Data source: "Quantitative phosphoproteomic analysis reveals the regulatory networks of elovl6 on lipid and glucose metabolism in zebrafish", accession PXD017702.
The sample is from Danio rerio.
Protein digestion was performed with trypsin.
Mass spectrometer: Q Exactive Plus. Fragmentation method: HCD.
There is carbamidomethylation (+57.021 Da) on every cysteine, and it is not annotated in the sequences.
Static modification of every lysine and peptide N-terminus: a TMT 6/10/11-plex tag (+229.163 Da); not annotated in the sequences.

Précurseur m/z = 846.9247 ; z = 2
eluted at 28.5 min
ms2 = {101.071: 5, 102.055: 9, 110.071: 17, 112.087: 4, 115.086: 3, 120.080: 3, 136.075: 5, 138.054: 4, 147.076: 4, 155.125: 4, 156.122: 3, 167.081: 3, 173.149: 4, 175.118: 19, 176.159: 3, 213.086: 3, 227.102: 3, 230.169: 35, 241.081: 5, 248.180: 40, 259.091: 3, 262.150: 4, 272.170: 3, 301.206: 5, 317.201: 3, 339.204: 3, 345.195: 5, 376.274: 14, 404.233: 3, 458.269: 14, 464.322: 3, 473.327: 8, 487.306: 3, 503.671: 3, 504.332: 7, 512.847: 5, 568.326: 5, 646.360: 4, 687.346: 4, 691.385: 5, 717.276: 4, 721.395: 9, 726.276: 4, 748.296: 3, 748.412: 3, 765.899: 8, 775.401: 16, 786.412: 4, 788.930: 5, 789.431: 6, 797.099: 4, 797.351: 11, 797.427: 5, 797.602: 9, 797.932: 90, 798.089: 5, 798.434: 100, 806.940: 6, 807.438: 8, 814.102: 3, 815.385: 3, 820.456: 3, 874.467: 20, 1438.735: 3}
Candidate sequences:
1. SSIEEVPPS[+79.9663]PVSR (confident)
Mods: phosphorylation on S9
Molecular formula: C67[13C]4H119N17[15N]O27P
Theoretical neutral mass: 1691.8334 Da
Intensity explained: 54%
Bond coverage: 8 of 12
Source protein: Extended synaptotagmin-1 isoform X1 (esyt1b, A0A8N7T8M6)
Residues whose order the peaks leave open: I3-E4, P7-S9, P10-V11
Ions assigned:
798.434	precursor-H3PO4^2 isotope
797.932	precursor-H3PO4^2
230.169	whole tag
874.467	b6
175.118	y1
775.401	b5
458.269	y4
721.395	y7-H3PO4
102.055	imm. E
262.150	y2
646.360	b4
112.087	imm. R-NH3
317.201	b1
404.233	b2
820.456	y8-H3PO4